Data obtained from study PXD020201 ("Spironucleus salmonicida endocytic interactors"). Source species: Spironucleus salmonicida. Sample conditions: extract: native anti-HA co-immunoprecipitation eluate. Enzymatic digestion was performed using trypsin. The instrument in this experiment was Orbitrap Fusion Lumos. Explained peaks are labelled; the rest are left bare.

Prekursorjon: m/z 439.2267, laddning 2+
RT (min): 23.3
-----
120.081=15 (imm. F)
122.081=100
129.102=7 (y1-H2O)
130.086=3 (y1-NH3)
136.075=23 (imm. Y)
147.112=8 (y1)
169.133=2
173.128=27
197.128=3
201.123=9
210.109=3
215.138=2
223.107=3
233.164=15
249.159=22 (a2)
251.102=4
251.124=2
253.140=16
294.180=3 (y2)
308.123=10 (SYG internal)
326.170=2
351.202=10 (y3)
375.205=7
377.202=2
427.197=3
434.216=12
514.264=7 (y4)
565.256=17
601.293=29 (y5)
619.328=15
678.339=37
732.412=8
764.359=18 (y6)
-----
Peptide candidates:
1. LYSYGFK [0.99]
Mods: none
Molecular formula: C44H60N8O11
Calculated mass: 876.4382 Da
Precursor error: +0.8 ppm
Matched intensity: 35%
From protein: Dynein heavy chain (SS50377_15593, V6LJN2)
Order not fixed by the main ion series: none